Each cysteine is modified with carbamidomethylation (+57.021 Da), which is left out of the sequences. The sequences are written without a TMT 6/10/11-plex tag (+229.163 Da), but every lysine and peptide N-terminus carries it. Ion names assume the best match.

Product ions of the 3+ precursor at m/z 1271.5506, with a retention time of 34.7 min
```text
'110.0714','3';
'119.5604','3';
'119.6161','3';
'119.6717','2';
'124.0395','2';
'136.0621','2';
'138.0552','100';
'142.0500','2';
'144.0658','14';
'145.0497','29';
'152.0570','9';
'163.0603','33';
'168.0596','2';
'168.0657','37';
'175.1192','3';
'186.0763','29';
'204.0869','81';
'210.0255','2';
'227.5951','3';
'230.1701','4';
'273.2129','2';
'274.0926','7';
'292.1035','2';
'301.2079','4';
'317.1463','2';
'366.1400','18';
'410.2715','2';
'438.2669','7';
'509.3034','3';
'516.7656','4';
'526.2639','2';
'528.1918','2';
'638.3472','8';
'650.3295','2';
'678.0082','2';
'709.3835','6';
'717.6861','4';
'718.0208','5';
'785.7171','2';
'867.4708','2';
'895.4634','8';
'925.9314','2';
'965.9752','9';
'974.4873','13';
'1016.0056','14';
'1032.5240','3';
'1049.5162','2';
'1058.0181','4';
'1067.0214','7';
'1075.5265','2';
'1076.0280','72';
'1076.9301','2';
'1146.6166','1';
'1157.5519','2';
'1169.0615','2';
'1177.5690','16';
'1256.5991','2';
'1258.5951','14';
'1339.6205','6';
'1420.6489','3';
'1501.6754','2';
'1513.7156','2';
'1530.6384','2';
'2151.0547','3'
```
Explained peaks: 175.1192 (y1 +R), 526.2639 (y4 +STY), 301.2079 (b1 +A), 438.2669 (b2 +H), 509.3034 (b3 +A), 638.3472 (b4 +E), 709.3835 (b5 +A), 895.4634 (b6 +W), 1032.5240 (b7 +H), 516.7656 (b7^2), 273.2129 (a1), 410.2715 (a2), 867.4708 (a6), 138.0552 (HexNAc fragment oxonium), 144.0658 (HexNAc fragment oxonium), 168.0657 (HexNAc-2H2O oxonium), 186.0763 (HexNAc-H2O oxonium), 204.0869 (HexNAc oxonium), 366.1400 (HexHexNAc oxonium), 528.1918 (Hex2HexNAc oxonium), 717.6861 (Y1^3), 974.4873 (Y0^2), 1076.0280 (Y1^2), 1177.5690 (Y2^2), 1258.5951 (Y3^2), 1339.6205 (Y4^2), 1420.6489 (Y5^2), 2151.0547 (Y1), 110.0714 (imm. H), 230.1701 (tag ion), 718.0208 (Y1^3 iso1)
Matches:
  AHAEAWHLYNSTYR carrying about 1865 Da of N-glycan of unsettled composition - 0.90
Neutral mass: 3811.630 Da

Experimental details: Sample origin: Mus musculus. Experimental condition: strain: C57BL/6N; material: small intestine; extract: glycopeptide enriched (ZIC-HILIC); sex: 5 male and 5 female mice plus pooled reference in one TMT set. The protease here was trypsin. For these measurements the instrument was Orbitrap Exploris 240 and fragmentation was done by HCD.